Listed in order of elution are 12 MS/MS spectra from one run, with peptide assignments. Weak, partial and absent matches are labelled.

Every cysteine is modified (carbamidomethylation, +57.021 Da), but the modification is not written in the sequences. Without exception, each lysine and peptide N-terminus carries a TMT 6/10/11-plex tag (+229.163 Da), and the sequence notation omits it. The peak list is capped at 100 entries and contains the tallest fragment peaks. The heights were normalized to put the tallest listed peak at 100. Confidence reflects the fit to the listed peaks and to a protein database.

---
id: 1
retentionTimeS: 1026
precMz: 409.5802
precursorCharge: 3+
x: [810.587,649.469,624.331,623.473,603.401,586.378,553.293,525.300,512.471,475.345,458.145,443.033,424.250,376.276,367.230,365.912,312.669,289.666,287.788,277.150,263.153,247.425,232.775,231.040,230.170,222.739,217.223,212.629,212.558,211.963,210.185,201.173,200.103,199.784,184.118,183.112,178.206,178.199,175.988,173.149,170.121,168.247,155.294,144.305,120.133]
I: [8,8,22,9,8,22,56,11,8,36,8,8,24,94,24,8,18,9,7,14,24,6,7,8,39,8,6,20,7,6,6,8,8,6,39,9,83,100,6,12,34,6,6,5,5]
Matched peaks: 376.276 y1 +K | 475.345 y2 +V | 603.401 y3 +Q | 367.230 b1 +H | 184.118 b1^2 | 424.250 b2 +G | 212.629 b2^2 | 553.293 b3 +E | 277.150 b3^2 | 624.331 b4 +A | 312.669 b4^2 | 586.378 y3-17 | 525.300 a3 | 200.103 AQ internal | 230.170 cleaved tag
Best match: HGEAQVK (confidence 0.99)
Mods: only the fixed ones; Matched intensity: 50%; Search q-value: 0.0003; Taxon: Mus musculus; Order taken from the database: none

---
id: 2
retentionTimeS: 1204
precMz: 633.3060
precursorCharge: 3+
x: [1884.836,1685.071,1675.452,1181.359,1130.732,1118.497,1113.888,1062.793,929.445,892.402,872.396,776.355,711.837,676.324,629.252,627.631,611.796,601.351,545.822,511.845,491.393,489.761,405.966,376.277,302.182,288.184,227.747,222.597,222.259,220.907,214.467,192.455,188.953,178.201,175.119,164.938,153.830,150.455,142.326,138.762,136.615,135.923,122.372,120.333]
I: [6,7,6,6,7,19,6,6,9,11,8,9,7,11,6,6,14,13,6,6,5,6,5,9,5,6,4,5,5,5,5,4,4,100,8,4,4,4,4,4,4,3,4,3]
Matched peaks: 175.119 y1 +R | 676.324 y6 | 892.402 y8 +TD | 1118.497 y10 +PE | 611.796 b8^2 | 711.837 b10^2 +AE | 776.355 b11^2 +E | 302.182 b3-17^2 | 627.631 precursor-17^3
Best match: RPHCPETDAEEATR (confidence 0.90)
Mods: only the fixed ones; Matched intensity: 24%; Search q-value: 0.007; Taxon: Mus musculus; Order taken from the database: R1-C4, P5-E6, T7-D8, A9-E10, A12-T13

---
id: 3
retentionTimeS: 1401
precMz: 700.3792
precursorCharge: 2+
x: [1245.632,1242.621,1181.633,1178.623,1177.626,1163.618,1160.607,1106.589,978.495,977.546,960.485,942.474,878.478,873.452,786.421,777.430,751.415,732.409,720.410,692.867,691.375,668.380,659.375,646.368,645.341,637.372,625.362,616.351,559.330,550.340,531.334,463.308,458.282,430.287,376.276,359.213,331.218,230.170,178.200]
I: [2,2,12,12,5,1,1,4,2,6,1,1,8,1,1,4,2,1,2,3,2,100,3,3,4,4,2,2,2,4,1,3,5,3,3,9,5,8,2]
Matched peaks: 376.276 y1 +K | 463.308 y2 +S | 550.340 y3 +S | 637.372 y4 +S | 942.474 y7 +TGM(ox) | 359.213 b1 +E | 458.282 b2 +V | 559.330 b3 +T | 616.351 b4 +G | 720.410 y5-64 | 777.430 y6-64 | 878.478 y7-64 | 977.546 y8-64 | 786.421 b6-64 | 873.452 b7-64 | 960.485 b8-64 | 331.218 a1 | 430.287 a2 | 531.334 a3 | 668.380 precursor-64^2 | 691.375 precursor-18^2 | 230.170 cleaved tag
Best match: EVTGM(ox)SSSK (confidence 0.99)
Mods: oxidation on M5; Matched intensity: 74%; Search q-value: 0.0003; Taxon: Mus musculus; Order taken from the database: none

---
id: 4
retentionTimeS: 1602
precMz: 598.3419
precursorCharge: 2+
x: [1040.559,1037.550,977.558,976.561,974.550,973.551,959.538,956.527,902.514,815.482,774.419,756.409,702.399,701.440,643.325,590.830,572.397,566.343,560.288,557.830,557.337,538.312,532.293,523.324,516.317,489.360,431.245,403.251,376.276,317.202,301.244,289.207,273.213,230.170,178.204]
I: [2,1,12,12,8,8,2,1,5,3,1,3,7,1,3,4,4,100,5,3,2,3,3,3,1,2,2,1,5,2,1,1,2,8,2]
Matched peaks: 376.276 y1 +K | 489.360 y2 +L | 317.202 b1 +S | 431.245 b3 +GG | 560.288 b4 +E | 572.397 y3-64 | 701.440 y4-64 | 815.482 y6-64 | 643.325 b5-64 | 756.409 b6-64 | 289.207 a1 | 403.251 a3 | 532.293 a4 | 566.343 precursor-64^2 | 230.170 cleaved tag
Best match: SGGEM(ox)LK (confidence 0.90)
Mods: oxidation on M5; Matched intensity: 64%; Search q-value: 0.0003; Taxon: Mus musculus; Order taken from the database: none

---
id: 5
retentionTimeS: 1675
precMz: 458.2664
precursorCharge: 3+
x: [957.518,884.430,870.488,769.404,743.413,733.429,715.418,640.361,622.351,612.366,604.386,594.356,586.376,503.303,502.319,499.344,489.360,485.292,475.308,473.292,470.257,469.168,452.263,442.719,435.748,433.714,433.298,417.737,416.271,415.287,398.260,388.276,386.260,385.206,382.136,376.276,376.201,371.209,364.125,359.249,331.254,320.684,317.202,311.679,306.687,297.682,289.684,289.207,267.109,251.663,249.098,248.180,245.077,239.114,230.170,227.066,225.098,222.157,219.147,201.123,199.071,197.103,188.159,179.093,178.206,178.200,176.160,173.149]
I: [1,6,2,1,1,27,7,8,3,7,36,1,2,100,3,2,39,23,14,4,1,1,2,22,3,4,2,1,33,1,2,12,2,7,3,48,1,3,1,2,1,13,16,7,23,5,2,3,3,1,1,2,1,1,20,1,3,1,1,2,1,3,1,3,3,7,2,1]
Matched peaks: 376.276 y1 +K | 489.360 y2 +I | 604.386 y3 +D | 733.429 y4 +E | 870.488 y5 +H | 435.748 y5^2 | 957.518 y6 +S | 317.202 b1 +S | 416.271 b2 +V | 503.303 b3 +S | 640.361 b4 +H | 320.684 b4^2 | 769.404 b5 +E | 385.206 b5^2 | 884.430 b6 +D | 442.719 b6^2 | 359.249 y1-17 | 586.376 y3-18 | 715.418 y4-18 | 470.257 y6-18^2 | 398.260 b2-18 | 485.292 b3-18 | 622.351 b4-18 | 311.679 b4-18^2 | 376.201 b5-18^2 | 433.714 b6-18^2 | 289.207 a1 | 388.276 a2 | 475.308 a3 | 612.366 a4 | 452.263 precursor-18^3 | 197.103 SH-28 internal | 225.098 SH internal | 227.066 ED-18 internal | 239.114 HE-28 internal | 245.077 ED internal | 249.098 HE-18 internal | 267.109 HE internal | 364.125 HED-18 internal | 382.136 HED internal | 469.168 SHED internal | 230.170 cleaved tag
Best match: SVSHEDIK (confidence 0.99)
Mods: only the fixed ones; Matched intensity: 87%; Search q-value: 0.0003; Taxon: Mus musculus; Order taken from the database: none

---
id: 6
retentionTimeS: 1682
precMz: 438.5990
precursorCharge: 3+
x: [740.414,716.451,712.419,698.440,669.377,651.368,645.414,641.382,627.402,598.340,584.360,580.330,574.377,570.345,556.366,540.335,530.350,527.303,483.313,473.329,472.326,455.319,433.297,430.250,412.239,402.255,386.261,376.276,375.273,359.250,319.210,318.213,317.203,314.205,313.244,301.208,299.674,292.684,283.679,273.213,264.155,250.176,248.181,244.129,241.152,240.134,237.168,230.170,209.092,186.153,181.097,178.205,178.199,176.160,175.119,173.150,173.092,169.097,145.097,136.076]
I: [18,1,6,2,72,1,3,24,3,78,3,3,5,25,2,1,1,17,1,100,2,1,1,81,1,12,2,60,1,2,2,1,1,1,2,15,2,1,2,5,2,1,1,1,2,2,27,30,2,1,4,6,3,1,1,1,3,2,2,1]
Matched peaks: 376.276 y1 +K | 473.329 y2 +P | 237.168 y2^2 | 574.377 y3 +T | 645.414 y4 +A | 716.451 y5 +A | 301.208 b1 +A | 430.250 b2 +E | 527.303 b3 +P | 598.340 b4 +A | 669.377 b5 +A | 740.414 b6 +A | 359.250 y1-17 | 455.319 y2-18 | 556.366 y3-18 | 627.402 y4-18 | 314.205 y4-18^2 | 698.440 y5-18 | 412.239 b2-18 | 580.330 b4-18 | 651.368 b5-18 | 273.213 a1 | 402.255 a2 | 570.345 a4 | 641.382 a5 | 712.419 a6 | 145.097 AT-28 internal | 169.097 PA internal | 173.092 AT internal | 240.134 PAA internal | 244.129 AAT internal | 230.170 cleaved tag
Best match: AEPAAATPK (confidence 0.99)
Mods: only the fixed ones; Matched intensity: 92%; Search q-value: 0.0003; Taxon: Mus musculus; Order taken from the database: none

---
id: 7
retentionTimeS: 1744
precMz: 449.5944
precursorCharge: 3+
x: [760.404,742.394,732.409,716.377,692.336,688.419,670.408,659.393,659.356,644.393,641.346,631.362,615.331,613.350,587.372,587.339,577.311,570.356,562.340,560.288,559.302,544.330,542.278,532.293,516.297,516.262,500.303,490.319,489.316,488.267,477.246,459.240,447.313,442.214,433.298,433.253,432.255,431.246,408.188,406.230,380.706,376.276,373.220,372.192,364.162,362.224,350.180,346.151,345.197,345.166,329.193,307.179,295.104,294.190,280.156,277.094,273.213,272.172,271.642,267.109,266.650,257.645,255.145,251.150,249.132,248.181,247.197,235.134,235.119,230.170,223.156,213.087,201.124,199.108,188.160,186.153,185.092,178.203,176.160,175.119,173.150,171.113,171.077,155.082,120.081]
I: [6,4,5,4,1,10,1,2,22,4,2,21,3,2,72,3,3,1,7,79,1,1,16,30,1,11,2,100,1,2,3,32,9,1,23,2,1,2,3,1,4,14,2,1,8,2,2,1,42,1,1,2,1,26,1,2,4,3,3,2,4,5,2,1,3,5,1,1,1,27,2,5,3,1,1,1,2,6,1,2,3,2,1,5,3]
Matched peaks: 376.276 y1 +K | 490.319 y2 +N | 587.372 y3 +P | 294.190 y3^2 | 544.330 b3 +NLS | 631.362 b4 +S | 760.404 b5 +E | 613.350 b4-18 | 742.394 b5-18 | 732.409 a5 | 230.170 cleaved tag
Best match: NLSSEPNK (confidence 0.50); NLSSENPK (confidence 0.20); something else (confidence 0.30)
The order of two neighbouring residues is in doubt.

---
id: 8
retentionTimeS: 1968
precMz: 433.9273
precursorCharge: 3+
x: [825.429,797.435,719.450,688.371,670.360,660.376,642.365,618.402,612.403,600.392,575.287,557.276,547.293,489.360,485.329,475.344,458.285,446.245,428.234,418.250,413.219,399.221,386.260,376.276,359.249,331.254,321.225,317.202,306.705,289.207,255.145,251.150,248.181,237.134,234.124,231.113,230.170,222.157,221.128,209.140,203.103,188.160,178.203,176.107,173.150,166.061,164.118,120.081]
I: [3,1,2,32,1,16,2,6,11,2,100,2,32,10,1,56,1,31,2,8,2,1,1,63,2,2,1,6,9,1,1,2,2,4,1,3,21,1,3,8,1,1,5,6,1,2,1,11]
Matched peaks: 376.276 y1 +K | 475.344 y2 +V | 612.403 y3 +H | 306.705 y3^2 | 317.202 b1 +S | 446.245 b2 +E | 575.287 b3 +E | 688.371 b4 +I | 825.429 b5 +H | 413.219 b5^2 | 359.249 y1-17 | 428.234 b2-18 | 557.276 b3-18 | 670.360 b4-18 | 289.207 a1 | 418.250 a2 | 547.293 a3 | 660.376 a4 | 797.435 a5 | 209.140 HV-28 internal | 237.134 HV internal | 251.150 IH internal | 230.170 cleaved tag
Best match: SEEIHVK (confidence 0.99)
Mods: only the fixed ones; Matched intensity: 85%; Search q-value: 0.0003; Taxon: Mus musculus; Order taken from the database: none

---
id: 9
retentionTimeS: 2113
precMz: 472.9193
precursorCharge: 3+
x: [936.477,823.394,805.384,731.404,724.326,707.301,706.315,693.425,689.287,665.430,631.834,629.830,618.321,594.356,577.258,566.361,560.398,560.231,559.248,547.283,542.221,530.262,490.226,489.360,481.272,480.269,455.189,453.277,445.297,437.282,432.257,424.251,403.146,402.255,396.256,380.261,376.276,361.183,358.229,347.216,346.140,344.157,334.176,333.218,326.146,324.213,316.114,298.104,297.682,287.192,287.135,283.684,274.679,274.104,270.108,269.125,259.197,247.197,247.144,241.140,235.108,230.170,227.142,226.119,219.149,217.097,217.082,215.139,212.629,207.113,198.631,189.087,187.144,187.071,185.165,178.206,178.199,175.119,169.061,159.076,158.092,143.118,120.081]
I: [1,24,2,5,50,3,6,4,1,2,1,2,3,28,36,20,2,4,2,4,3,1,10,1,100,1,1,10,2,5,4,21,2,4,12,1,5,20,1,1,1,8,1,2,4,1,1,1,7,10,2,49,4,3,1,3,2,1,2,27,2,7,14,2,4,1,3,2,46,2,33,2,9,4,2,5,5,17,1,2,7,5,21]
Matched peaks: 175.119 y1 +R | 361.183 y3 +GE | 490.226 y4 +E | 577.258 y5 +S | 724.326 y6 +F | 823.394 y7 +V | 936.477 y8 +I | 287.192 b1 +G | 424.251 b2 +H | 212.629 b2^2 | 481.272 b3 +G | 241.140 b3^2 | 594.356 b4 +I | 297.682 b4^2 | 693.425 b5 +V | 347.216 b5^2 | 158.092 y1-17 | 287.135 y2-17 | 344.157 y3-17 | 559.248 y5-18 | 560.231 y5-17 | 706.315 y6-18 | 707.301 y6-17 | 805.384 y7-18 | 259.197 a1 | 396.256 a2 | 453.277 a3 | 566.361 a4 | 665.430 a5 | 159.076 EG-28 internal | 169.061 EG-18 internal | 187.071 EG internal | 189.087 SE-28 internal | 207.113 FS-28 internal | 217.082 SE internal | 217.097 FS-18 internal | 219.149 VF-28 internal | 235.108 FS internal | 247.144 VF internal | 274.104 SEG internal | 298.104 EGE-18 internal | 316.114 EGE internal | 334.176 VFS internal | 403.146 SEGE internal | 120.081 immonium F | 230.170 cleaved tag
Best match: GHGIVFSEGER (confidence 0.99)
Mods: only the fixed ones; Matched intensity: 74%; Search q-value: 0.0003; Taxon: Mus musculus; Order taken from the database: G9-E10

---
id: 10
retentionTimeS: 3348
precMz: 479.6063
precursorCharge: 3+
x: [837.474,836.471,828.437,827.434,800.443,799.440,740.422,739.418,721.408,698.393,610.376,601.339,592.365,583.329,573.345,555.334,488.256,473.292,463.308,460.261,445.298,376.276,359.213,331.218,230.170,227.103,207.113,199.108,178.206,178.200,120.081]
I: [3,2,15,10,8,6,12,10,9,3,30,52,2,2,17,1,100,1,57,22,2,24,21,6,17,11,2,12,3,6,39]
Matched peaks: 376.276 y1 +K | 463.308 y2 +S | 610.376 y3 +F | 739.418 y4 +E | 836.471 y5 +P | 359.213 b1 +E | 488.256 b2 +E | 601.339 b3 +I | 698.393 b4 +P | 827.434 b5 +E | 445.298 y2-18 | 592.365 y3-18 | 721.408 y4-18 | 583.329 b3-18 | 331.218 a1 | 460.261 a2 | 573.345 a3 | 799.440 a5 | 199.108 PE-28 internal | 227.103 PE internal | 120.081 immonium F | 230.170 cleaved tag
Best match: EEIPEFSK (confidence 0.99)
Mods: only the fixed ones; Matched intensity: 90%; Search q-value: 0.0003; Taxon: Mus musculus; Order taken from the database: none

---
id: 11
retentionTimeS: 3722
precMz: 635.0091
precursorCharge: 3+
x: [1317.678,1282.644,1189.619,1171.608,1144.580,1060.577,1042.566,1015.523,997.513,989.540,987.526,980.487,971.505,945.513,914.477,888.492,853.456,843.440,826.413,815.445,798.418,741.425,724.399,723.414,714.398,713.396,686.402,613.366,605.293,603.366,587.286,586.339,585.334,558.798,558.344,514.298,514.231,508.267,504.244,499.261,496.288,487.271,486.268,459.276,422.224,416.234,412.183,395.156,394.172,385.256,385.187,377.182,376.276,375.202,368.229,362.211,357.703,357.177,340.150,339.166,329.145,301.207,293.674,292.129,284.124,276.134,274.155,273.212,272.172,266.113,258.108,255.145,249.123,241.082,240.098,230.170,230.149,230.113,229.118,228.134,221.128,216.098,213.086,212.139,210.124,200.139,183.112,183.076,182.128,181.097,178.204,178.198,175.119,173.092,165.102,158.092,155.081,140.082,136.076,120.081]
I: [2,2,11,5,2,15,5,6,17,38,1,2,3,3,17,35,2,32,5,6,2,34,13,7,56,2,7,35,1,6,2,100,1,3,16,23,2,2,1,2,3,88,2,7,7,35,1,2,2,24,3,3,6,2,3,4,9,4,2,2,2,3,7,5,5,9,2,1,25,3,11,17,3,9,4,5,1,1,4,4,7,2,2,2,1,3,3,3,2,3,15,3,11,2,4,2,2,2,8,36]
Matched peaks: 175.119 y1 +R | 272.172 y2 +P | 385.256 y3 +L | 514.298 y4 +E | 613.366 y5 +V | 741.425 y6 +Q | 888.492 y7 +F | 989.540 y8 +T | 1060.577 y9 +A | 1189.619 y10 +E | 1317.678 y11 +Q | 301.207 b1 +A | 416.234 b2 +D | 487.271 b3 +A | 586.339 b4 +V | 714.398 b5 +Q | 843.440 b6 +E | 914.477 b7 +A | 1015.523 b8 +T | 158.092 y1-17 | 255.145 y2-17 | 368.229 y3-17 | 496.288 y4-18 | 723.414 y6-18 | 724.399 y6-17 | 362.211 y6-18^2 | 486.268 y8-18^2 | 1042.566 y9-18 | 1171.608 y10-18 | 826.413 b6-17 | 997.513 b8-18 | 1144.580 b9-18 | 273.212 a1 | 459.276 a3 | 558.344 a4 | 686.402 a5 | 815.445 a6 | 987.526 a8 | 155.081 AT-18 internal | 173.092 AT internal | 200.139 VQ-28 internal | 221.128 TF-28 internal | 228.134 VQ internal | 229.118 VE internal | 230.113 QE-28 internal | 240.098 QE-18 internal | 249.123 TF internal | 258.108 QE internal | 276.134 FQ internal | 329.145 QEA internal | 339.166 VQE-18 internal | 357.177 VQE internal | 375.202 FQV internal | 377.182 TFQ internal | 504.244 FQVE internal | 120.081 immonium F | 230.170 cleaved tag
Best match: ADAVQEATFQVELPR (confidence 0.99)
Mods: only the fixed ones; Matched intensity: 85%; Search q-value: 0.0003; Taxon: Mus musculus; Order taken from the database: none

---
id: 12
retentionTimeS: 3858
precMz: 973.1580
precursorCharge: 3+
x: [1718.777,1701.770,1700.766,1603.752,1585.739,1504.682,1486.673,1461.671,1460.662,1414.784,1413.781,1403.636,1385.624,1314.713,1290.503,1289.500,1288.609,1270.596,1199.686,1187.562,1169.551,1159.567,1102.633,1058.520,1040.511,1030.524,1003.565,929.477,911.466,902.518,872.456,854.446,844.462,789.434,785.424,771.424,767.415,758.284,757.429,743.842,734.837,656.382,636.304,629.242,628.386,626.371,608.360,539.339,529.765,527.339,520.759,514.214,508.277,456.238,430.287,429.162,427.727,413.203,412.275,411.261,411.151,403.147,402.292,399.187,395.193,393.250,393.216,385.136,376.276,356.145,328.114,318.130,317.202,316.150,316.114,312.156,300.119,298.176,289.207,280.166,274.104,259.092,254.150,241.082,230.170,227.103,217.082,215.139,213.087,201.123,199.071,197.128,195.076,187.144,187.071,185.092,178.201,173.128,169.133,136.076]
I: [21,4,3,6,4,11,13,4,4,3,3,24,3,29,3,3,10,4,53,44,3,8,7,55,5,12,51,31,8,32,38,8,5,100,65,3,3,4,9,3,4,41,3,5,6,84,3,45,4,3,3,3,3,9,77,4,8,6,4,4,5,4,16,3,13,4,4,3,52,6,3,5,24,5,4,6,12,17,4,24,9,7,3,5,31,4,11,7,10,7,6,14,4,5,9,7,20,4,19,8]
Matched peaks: 376.276 y1 +K | 539.339 y2 +Y | 626.371 y3 +S | 789.434 y4 +Y | 902.518 y5 +L | 1003.565 y6 +T | 1102.633 y7 +V | 1199.686 y8 +P | 1314.713 y9 +D | 1413.781 y10 +V | 317.202 b1 +S | 430.287 b2 +L | 527.339 b3 +P | 656.382 b4 +E | 785.424 b5 +E | 872.456 b6 +S | 929.477 b7 +G | 1058.520 b8 +E | 1187.562 b9 +E | 1288.609 b10 +T | 1403.636 b11 +D | 1504.682 b12 +T | 1603.752 b13 +V | 1718.777 b14 +D | 608.360 y3-18 | 771.424 y4-18 | 412.275 b2-18 | 767.415 b5-18 | 854.446 b6-18 | 911.466 b7-18 | 1040.511 b8-18 | 1169.551 b9-18 | 1270.596 b10-18 | 1385.624 b11-18 | 1486.673 b12-18 | 1585.739 b13-18 | 1700.766 b14-18 | 289.207 a1 | 402.292 a2 | 628.386 a4 | 757.429 a5 | 844.462 a6 | 1030.524 a8 | 1159.567 a9 | 169.133 PV-28 internal | 173.128 TV-28 internal | 185.092 DP-28 internal | 187.071 GE internal | 187.144 TL-28 internal | 197.128 PV internal | 199.071 ES-18 internal | 201.123 TV internal | 213.087 DP internal | 215.139 TL internal | 217.082 ES internal | 227.103 PE internal | 241.082 EE-18 internal | 259.092 EE internal | 274.104 ESG internal | 280.166 PVT-18 internal | 298.176 PVT internal | 300.119 TDT-18 internal | 312.156 VDP internal | 316.114 GEE internal | 316.150 DTV internal | 318.130 TDT internal | 356.145 PEE internal | 403.147 EESG internal | 411.261 PVTL internal | 413.203 TVDP internal | 629.242 PEESGE internal | 136.076 immonium Y | 230.170 cleaved tag | 1414.784 y10 M+1 | 1701.770 b14-18 M+1
Best match: SLPEESGEETDTVDPVTLYSYK (confidence 0.99)
Mods: only the fixed ones; Matched intensity: 91%; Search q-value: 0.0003; Taxon: Mus musculus; Order taken from the database: none

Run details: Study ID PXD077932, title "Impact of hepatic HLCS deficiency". Sample origin: Mus musculus. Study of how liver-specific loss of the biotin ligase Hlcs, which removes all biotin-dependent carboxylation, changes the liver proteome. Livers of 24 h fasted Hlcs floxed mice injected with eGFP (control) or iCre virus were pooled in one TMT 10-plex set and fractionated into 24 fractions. The sample: run type: fraction series; material: liver; genotype: Hlcs floxed; time: 24 h fasted; tmt mix: eGFP-injected control and iCre-injected Hlcs liver knockout; fraction: 16. Enzymatic digestion was performed using trypsin. MS2 spectra: HCD, acquired on Orbitrap Fusion Lumos.